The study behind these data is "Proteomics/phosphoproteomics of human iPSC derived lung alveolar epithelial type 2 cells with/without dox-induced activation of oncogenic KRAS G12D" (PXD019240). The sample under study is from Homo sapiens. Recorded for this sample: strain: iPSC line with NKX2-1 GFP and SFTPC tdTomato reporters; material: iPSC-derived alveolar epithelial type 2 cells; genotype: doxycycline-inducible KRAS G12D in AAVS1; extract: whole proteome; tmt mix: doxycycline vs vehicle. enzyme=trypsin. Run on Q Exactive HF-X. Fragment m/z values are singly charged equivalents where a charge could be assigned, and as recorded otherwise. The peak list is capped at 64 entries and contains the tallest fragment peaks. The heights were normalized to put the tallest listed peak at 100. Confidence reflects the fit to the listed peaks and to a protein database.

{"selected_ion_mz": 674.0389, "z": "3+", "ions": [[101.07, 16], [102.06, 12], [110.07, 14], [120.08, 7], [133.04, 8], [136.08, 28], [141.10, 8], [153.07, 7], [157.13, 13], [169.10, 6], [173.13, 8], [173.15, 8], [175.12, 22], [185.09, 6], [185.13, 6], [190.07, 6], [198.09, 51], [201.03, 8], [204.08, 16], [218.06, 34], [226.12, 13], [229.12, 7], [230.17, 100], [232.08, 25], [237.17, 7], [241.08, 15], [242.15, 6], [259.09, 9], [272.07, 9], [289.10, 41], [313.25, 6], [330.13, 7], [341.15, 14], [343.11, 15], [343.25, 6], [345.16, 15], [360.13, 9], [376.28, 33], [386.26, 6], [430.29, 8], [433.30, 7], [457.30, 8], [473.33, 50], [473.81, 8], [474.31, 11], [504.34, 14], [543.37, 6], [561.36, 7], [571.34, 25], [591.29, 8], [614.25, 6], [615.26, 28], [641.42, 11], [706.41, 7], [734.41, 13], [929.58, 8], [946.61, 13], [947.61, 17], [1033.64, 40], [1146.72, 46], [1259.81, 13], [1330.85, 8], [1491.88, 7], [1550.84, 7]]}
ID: GC(+57.02)ALQC(+57.02)AILSPAFK(+229.16)VR [confident]
Calculated mass: 2019.0961 Da
Error: -0.6 ppm
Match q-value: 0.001
Neutral mass: 2019.095 Da
Order not fixed by the main ion series: G1-C2, L4-C6, P11-V15
Peaks accounted for:
101.07	imm(Q)
120.08	imm(F)
133.04	imm(C(cam))
175.12	y1
190.07	a2
218.06	b2
230.17	cleaved tag
289.10	b3
345.16	internal-C(+57.02)AL
360.13	internal-QC(+57.02)A
473.81	y6^2
929.58	y6-NH3
946.61	y6
1033.64	y7
1146.72	y8
1259.81	y9
1330.85	y10